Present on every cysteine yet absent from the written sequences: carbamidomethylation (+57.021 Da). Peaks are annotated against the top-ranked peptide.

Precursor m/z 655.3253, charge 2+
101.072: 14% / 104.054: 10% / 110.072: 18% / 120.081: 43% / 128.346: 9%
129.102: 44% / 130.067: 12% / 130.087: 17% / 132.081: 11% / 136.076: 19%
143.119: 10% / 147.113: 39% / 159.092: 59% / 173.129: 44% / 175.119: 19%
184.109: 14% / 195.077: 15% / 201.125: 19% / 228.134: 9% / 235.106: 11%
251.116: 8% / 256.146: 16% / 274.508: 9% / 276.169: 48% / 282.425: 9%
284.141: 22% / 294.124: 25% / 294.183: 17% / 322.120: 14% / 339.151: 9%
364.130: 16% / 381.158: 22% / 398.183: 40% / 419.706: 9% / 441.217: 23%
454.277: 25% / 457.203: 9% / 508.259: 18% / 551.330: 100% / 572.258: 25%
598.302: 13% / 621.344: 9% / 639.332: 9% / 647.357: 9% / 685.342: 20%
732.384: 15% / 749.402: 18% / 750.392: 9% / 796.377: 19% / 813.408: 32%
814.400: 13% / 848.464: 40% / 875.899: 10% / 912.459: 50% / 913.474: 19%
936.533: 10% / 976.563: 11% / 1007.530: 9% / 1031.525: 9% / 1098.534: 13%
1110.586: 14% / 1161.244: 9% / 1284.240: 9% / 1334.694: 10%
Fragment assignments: {"y1 +K": 147.11, "y2 +F": 294.18, "y3 +M(ox)": 441.22, "y4 +M": 572.26, "y5 +I": 685.34, "y6 +Q": 813.41, "y7 +V": 912.46, "y8 +W": 1098.53, "y9(2+) +P": 598.30, "b3 +NPW": 398.18, "y1-H2O": 129.10, "y1-NH3": 130.09, "y2-H2O": 276.17, "y4-CH4SO": 508.26, "y5-CH4SO": 621.34, "y6-CH4SO": 749.40, "y6-NH3": 796.38, "b2-NH3": 195.08, "b3-NH3": 381.16, "a2": 184.11, "immonium Q": 101.07, "immonium M": 104.05, "immonium F": 120.08, "immonium W": 159.09}
Sequence: NPWVQIMM(ox)FK (probable, 95%)
Molecular formula: C61H92N14O14S2 | Share of listed intensity explained: 48% | Bond coverage: 9 of 9 | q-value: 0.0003 | Species: Homo sapiens | Observed mass: 1308.636 Da | Residues the ladder does not order: none

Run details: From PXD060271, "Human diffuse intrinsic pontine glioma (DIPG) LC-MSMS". The sample analysed here came from Homo sapiens. Peptides were generated by digestion with trypsin. The instrument in this experiment was Q Exactive HF; ions were fragmented by HCD.